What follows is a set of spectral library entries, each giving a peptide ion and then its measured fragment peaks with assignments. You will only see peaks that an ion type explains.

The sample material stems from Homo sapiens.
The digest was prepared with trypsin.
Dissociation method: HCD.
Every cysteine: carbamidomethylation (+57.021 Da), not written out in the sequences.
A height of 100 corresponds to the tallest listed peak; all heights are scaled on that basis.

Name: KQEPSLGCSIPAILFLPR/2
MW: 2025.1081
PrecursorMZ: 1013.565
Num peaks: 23
101.071 32 Q immonium
120.081 18 F immonium
230.114 8 internal QE-CO
239.149 17 b2-H2O
240.134 33 b2-NH3
255.145 8 y2-NH3
257.158 14 b2
258.107 15 internal QE
272.169 45 y2
298.174 11 internal PSL
368.188 15 b3-H2O
369.181 13 b3-NH3
386.203 62 b3
483.259 10 b4
645.406 12 y5
926.578 100 y8
1005.064 8 precursor-NH3²⁺
1126.688 18 y10
1286.715 15 y11
1343.724 57 y12
1456.834 12 y13
1640.903 51 y15
1641.906 59 y15 M+1
Estimated probability: 0.99

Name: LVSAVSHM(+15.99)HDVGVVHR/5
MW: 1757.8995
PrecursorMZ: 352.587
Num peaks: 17
110.072 24 H immonium
131.082 85 internal SA-CO
159.077 36 internal SA
159.113 39 internal VS-CO
175.120 54 y1
185.165 100 a2
187.108 30 internal VS
213.160 23 b2
225.099 14 internal SH
258.145 10 internal VSA
282.182 24 b3-H2O
312.179 37 y2
411.247 68 y3
510.318 19 y4
567.337 90 y5
666.405 25 y6
781.435 10 y7
Estimated probability: 0.99